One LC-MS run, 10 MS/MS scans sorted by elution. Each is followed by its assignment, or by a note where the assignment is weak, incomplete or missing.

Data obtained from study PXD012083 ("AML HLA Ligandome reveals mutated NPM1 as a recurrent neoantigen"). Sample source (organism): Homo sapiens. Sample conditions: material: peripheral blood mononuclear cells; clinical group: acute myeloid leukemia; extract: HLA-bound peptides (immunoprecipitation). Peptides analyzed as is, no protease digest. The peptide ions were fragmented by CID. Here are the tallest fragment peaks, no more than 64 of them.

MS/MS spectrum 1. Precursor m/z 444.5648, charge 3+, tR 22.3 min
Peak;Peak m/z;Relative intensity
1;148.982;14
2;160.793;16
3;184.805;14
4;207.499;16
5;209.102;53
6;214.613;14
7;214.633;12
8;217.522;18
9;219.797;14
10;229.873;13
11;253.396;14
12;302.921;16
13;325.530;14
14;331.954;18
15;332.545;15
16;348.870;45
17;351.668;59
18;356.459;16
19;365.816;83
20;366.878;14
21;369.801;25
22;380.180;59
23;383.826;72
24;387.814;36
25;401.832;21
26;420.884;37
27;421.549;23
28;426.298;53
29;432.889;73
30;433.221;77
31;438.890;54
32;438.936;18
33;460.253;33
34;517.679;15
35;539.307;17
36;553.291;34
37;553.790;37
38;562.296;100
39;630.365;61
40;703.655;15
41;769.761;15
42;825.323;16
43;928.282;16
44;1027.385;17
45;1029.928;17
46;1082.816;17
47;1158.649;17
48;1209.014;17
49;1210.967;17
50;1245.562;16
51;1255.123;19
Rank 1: AHEINHGIGQAGK
Probability: 75%
Peaks accounted for:
| m/z | ion |
|---|---|
| 209.102 | b2 |
| 351.668 | b6^2 |
| 380.180 | b7^2 |
| 420.884 | y12^3 |
| 433.221 | b4-H2O |
| 438.890 | p-NH3^3 |
| 460.253 | y5 |
| 553.291 | y11-H2O^2 |
| 553.790 | y11-NH3^2 |
| 562.296 | y11^2 |
| 630.365 | y7 |

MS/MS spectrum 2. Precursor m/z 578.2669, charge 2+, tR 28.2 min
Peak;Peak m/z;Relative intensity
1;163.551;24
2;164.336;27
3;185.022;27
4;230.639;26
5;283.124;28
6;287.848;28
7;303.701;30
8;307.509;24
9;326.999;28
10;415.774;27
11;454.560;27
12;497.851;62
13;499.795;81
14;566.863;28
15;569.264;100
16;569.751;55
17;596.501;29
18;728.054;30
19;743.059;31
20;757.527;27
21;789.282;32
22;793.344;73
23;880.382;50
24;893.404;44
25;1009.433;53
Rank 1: unknown

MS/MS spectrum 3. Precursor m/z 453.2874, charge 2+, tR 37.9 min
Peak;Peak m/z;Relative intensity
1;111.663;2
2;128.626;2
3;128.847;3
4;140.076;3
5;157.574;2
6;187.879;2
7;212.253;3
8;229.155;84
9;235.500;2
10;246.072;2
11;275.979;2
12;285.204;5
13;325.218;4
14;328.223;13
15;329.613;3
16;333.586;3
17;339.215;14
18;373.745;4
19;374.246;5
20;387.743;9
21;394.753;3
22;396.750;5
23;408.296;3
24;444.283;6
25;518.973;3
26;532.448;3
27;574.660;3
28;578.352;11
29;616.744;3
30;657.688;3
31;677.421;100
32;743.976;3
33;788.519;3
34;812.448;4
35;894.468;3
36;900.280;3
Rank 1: RKHGVVPL
Probability: 85%
Elemental formula: C41H72N14O9
Calculated monoisotopic mass: 904.5607 Da
Mass error: -0.5 ppm
Matched intensity: 75%
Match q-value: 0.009
Peaks accounted for:
| m/z | ion |
|---|---|
| 229.155 | y2 |
| 285.204 | b2 |
| 328.223 | y3 |
| 339.215 | b6^2 |
| 387.743 | b7^2 |
| 444.283 | p-H2O^2 |
| 578.352 | b5 |
| 677.421 | b6 |

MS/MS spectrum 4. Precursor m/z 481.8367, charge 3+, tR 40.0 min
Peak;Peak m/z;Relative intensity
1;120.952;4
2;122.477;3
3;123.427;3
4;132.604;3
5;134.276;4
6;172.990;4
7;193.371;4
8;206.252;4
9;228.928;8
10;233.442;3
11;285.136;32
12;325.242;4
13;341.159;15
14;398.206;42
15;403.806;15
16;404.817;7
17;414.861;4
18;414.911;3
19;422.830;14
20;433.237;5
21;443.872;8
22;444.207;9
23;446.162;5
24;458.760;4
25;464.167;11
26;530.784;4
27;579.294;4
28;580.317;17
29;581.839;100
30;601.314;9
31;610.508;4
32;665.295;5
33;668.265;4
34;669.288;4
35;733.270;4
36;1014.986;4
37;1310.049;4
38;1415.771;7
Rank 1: none found

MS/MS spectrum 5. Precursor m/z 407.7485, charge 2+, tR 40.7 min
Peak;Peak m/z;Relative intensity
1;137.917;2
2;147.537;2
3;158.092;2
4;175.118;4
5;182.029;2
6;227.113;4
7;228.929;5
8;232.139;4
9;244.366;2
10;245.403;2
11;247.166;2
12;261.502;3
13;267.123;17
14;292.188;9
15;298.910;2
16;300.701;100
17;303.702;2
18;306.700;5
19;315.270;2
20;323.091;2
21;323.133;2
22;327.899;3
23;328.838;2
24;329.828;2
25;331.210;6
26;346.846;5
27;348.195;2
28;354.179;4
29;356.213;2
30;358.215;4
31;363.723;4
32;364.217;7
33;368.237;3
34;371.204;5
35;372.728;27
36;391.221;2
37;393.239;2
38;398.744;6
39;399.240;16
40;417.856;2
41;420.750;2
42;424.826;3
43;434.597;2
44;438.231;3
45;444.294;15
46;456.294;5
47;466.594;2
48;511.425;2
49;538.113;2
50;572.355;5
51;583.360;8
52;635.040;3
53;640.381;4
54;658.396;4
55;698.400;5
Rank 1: RVDVIGR
Probability: 60%
Peaks accounted for:
| m/z | ion |
|---|---|
| 158.092 | y1-NH3 |
| 175.118 | y1 |
| 232.139 | y2 |
| 354.179 | b3-NH3 |
| 371.204 | b3 |
| 398.744 | p-H2O^2 |
| 399.240 | p-NH3^2 |
| 444.294 | y4 |
| 583.360 | b5 |
| 640.381 | b6 |
| 658.396 | y6 |

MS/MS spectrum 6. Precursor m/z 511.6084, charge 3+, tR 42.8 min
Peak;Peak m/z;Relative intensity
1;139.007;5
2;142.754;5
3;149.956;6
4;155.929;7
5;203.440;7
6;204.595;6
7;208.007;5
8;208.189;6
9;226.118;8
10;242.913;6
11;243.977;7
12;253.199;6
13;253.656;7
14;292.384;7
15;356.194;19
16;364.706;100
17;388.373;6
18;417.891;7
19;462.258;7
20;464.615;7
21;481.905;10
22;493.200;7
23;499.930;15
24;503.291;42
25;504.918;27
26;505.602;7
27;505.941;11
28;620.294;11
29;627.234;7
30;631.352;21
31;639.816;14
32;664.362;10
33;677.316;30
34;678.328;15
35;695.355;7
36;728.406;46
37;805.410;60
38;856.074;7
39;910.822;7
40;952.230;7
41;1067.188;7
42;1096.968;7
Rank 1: GMRGAFGKPQGTVAR
Probability: 90%
Elemental formula: C65H109N23O18S
Calculated monoisotopic mass: 1531.8042 Da
Mass error: -0.5 ppm
Matched intensity: 60%
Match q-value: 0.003
Peaks accounted for:
| m/z | ion |
|---|---|
| 226.118 | int PQ |
| 356.194 | y7-NH3^2 |
| 364.706 | y7^2 |
| 503.291 | y5 |
| 505.602 | p-H2O^3 |
| 505.941 | p-H2O^3 iso1 |
| 620.294 | b6 |
| 631.352 | y6 |
| 664.362 | y13-NH3^2 |
| 677.316 | b7 |
| 728.406 | y7 |
| 805.410 | b8 |

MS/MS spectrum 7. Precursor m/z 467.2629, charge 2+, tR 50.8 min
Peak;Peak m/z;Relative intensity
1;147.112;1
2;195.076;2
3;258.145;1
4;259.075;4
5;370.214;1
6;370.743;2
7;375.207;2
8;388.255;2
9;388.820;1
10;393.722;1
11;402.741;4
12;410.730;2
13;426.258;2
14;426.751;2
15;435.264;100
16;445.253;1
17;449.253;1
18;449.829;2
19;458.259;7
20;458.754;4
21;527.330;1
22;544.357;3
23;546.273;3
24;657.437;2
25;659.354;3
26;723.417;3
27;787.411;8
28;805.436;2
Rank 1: EM[Oxidation]LRAAVK
Probability: 99%
Elemental formula: C39H72N12O12S
Calculated monoisotopic mass: 932.5113 Da
Mass error: -0.1 ppm
Matched intensity: 86%
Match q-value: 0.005
Peaks accounted for:
| m/z | ion |
|---|---|
| 147.112 | y1 |
| 259.075 | b2-H2O |
| 370.743 | y7-CH4SO^2 |
| 388.255 | y4 |
| 402.741 | y7^2 |
| 435.264 | p-CH4SO^2 |
| 458.259 | p-H2O^2 |
| 458.754 | p-NH3^2 |
| 527.330 | y5-NH3 |
| 544.357 | y5 |
| 546.273 | b4 |
| 657.437 | y6 |
| 723.417 | b7-CH4SO |
| 787.411 | b7 |

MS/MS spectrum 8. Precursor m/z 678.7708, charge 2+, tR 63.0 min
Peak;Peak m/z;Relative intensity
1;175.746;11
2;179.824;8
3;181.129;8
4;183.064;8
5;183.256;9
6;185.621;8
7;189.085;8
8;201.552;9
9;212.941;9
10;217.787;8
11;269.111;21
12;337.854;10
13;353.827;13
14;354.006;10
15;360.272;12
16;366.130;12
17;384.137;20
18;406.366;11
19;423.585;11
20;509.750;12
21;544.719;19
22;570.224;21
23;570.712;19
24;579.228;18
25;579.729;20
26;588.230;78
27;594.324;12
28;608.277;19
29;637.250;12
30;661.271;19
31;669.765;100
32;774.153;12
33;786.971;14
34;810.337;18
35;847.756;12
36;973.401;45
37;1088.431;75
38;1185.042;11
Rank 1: SGGSYRDSYDSY
Probability: 90%
Elemental formula: C57H77N15O24
Calculated monoisotopic mass: 1355.5266 Da
Mass error: +0.3 ppm
Matched intensity: 60%
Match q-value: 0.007
Peaks accounted for:
| m/z | ion |
|---|---|
| 269.111 | y2 |
| 366.130 | y3-H2O |
| 384.137 | y3 |
| 544.719 | b10^2 |
| 579.228 | b11-H2O^2 |
| 579.729 | b11-NH3^2 |
| 588.230 | b11^2 |
| 608.277 | b6 |
| 669.765 | p-H2O^2 |
| 810.337 | b8 |
| 973.401 | b9 |
| 1088.431 | b10 |

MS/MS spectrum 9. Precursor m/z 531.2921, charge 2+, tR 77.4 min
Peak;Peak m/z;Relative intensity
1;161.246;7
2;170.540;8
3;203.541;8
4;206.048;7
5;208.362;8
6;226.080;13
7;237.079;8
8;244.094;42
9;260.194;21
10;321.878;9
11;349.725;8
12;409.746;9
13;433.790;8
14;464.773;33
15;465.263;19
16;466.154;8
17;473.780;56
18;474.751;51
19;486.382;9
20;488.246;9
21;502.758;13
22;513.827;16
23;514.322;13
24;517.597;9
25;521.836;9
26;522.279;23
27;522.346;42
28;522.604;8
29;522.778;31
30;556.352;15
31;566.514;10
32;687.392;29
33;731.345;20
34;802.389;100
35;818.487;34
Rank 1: DQMSRLAKL
Probability: 95%
Elemental formula: C44H80N14O14S
Calculated monoisotopic mass: 1060.5699 Da
Mass error: -0.3 ppm
Matched intensity: 56%
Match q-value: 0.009
Peaks accounted for:
| m/z | ion |
|---|---|
| 226.080 | b2-H2O |
| 244.094 | b2 |
| 260.194 | y2 |
| 409.746 | y7^2 |
| 464.773 | y8-H2O^2 |
| 465.263 | y8-NH3^2 |
| 473.780 | y8^2 |
| 522.279 | p-H2O^2 |
| 522.778 | p-NH3^2 |
| 731.345 | b6 |
| 802.389 | b7 |
| 818.487 | y7 |

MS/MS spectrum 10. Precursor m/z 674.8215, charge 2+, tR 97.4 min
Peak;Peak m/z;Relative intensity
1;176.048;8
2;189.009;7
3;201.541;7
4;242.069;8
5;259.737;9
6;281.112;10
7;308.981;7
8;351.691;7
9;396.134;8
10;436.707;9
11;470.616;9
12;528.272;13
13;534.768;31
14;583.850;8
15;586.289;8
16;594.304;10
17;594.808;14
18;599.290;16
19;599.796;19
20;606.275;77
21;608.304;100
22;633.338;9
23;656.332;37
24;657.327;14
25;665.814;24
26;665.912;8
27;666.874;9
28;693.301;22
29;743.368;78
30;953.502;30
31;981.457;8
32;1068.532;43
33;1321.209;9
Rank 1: LREEGASPLDFD
Probability: 98%
Elemental formula: C58H89N15O22
Calculated monoisotopic mass: 1347.6307 Da
Mass error: -1.6 ppm
Matched intensity: 75%
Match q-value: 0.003
Peaks accounted for:
| m/z | ion |
|---|---|
| 281.112 | y2 |
| 396.134 | y3 |
| 528.272 | b4 |
| 534.768 | b10^2 |
| 599.290 | b11-H2O^2 |
| 599.796 | b11-NH3^2 |
| 606.275 | y5 |
| 608.304 | b11^2 |
| 656.332 | b6 |
| 665.814 | p-H2O^2 |
| 693.301 | y6 |
| 743.368 | b7 |
| 953.502 | b9 |
| 1068.532 | b10 |